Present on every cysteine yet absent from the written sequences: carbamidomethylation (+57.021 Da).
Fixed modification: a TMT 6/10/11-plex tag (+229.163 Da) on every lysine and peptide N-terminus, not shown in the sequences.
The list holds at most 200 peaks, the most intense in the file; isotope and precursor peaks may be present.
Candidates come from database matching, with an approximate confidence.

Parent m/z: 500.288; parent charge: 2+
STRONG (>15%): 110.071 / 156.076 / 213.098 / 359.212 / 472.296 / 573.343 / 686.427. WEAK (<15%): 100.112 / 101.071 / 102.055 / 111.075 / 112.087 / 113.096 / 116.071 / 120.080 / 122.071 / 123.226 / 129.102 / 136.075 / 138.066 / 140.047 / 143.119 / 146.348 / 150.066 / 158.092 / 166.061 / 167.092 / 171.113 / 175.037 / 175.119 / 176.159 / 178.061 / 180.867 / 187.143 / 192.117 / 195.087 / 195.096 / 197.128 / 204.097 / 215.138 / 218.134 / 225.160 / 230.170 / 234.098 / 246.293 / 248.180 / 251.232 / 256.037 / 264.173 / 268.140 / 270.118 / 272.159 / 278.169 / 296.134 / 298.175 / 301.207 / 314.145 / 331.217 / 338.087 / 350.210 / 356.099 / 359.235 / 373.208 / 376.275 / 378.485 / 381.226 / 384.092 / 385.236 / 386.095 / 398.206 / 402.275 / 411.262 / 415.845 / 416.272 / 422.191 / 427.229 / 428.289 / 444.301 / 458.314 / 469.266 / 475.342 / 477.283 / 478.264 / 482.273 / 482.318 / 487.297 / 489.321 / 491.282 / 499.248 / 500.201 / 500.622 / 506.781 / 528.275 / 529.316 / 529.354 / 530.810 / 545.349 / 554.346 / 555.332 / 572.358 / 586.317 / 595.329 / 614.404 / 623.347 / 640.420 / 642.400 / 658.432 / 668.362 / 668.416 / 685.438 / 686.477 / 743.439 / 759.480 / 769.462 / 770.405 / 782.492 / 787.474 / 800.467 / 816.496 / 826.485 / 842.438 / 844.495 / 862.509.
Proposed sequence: ELTITGH
Assignment confidence: 0.99
Lower-ranked matches: nothing close
PTMs: only the fixed ones
Elemental formula: C41[13C]4H75N10[15N]O14
Intensity explained: 85%
Protein match: Translation initiation factor 3 N-terminal domain-containing protein (NEMVEDRAFT_v1g239577, A7RNF7)
Residues: 186-192
Species: Nematostella vectensis
Termini: one end was not made by the enzyme
Order not fixed by the main ion series: none
Interpreted peaks: imm E = 102.055, imm H = 110.071, imm H M+1 = 111.075, y1-H2O = 138.066, y1 = 156.076, int. LT-CO = 187.143, y2-H2O = 195.087, int. LT-H2O = 197.128, y2 = 213.098, int. LT = 215.138, tag ion = 230.170, int. ITG = 272.159, y3-H2O = 296.134, y3 = 314.145, a1 = 331.217, b1 = 359.212, int. TITG = 373.208, y4 = 427.229, a2 = 444.301, b2 = 472.296, prec-H2O++ = 491.282, y5 = 528.275, a3 = 545.349, b3-H2O = 555.332, b3 = 573.343, y6-H2O = 623.347, a4 = 658.432, b4-H2O = 668.416, b4 = 686.427, a5 = 759.480, b5-H2O = 769.462, b5 = 787.474, a6 = 816.496, b6-H2O = 826.485, b6 = 844.495

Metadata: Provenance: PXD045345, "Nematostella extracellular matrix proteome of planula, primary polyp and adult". Species sampled: Nematostella vectensis. Digested with trypsin. The mass spectrometer used for acquisition was Q Exactive.